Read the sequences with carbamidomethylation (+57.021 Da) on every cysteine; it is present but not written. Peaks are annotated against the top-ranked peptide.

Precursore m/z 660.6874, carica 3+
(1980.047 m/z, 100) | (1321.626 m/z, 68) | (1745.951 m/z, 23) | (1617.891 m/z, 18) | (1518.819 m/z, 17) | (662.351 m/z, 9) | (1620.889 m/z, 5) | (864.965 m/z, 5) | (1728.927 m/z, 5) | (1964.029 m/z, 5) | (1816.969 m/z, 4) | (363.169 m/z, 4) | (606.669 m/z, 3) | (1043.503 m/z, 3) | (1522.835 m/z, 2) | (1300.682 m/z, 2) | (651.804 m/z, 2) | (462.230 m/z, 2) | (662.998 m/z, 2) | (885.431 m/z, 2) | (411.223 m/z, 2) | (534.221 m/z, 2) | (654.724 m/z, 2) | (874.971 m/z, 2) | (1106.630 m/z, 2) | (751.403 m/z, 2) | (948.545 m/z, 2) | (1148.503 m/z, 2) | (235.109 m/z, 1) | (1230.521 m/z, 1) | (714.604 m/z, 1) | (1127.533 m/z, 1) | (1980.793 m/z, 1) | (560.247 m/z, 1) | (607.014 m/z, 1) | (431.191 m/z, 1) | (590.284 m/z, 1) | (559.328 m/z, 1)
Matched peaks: y8 (948.545) | y10 +GT (1106.630) | y13 +K(+72.02)PD (1518.819) | y14 +V (1617.891) | y15 +Q (1745.951) | y16 +A (1816.969) | b2 +YA (235.109) | b3 +Q (363.169) | b4 +V (462.230) | b5 +K(+72.02) (662.351) | y12-H2O (1300.682) | y13-NH3 2+ (751.403) | y15-NH3 (1728.927) | y15-NH3 2+ (864.965) | prec (1980.047) | internal-PDGTY (534.221)
Call: YAQVK(+72.02)PDGTYVKPLSNK [possible]

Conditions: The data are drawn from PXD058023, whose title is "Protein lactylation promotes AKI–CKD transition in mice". Species sampled: Mus musculus. Recorded for this sample: material: kidney. The enzyme used for digestion was trypsin. Mass spectrometer used: timsTOF Pro. Fragments with a clear isotope pattern were recalculated as singly charged ions.